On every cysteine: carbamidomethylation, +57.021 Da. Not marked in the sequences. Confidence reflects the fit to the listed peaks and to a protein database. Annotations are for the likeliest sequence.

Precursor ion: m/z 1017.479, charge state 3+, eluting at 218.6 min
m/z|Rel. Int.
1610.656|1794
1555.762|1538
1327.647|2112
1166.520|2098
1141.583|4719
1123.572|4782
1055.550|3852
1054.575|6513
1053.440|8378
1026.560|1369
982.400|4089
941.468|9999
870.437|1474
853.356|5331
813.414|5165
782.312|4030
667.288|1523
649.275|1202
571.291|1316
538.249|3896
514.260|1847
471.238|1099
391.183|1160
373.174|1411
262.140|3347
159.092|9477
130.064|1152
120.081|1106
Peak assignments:
mz,ion
159.09,imm. W
1053.44,y9+
853.36,y7+
1123.57,b11-H2O+
1141.58,b11+
982.40,y8+
782.31,y6+
538.25,y4+
262.14,y2+
1327.65,b12+
1166.52,y10+
1610.66,y14+
1555.76,b14+
667.29,y5+
373.17,y3-H2O+
1026.56,b10+
571.29,b11++
649.28,y5-H2O+
391.18,y3+
120.08,imm. F
Peptide matches:
1. KIEDAIDGAIN(deam)WLDSNQLAEADEFEDK: good, 95%
Modified residues: deamidation on N11
Elemental formula: C132H200N32O51
Monoisotopic mass: 3049.4040 Da
Cleavages seen: 14 of 26
Order not fixed by the main ion series: K1-I10, S15-Q17, D26-K27

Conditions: Proteins were digested with trypsin. Data acquired on Q Exactive.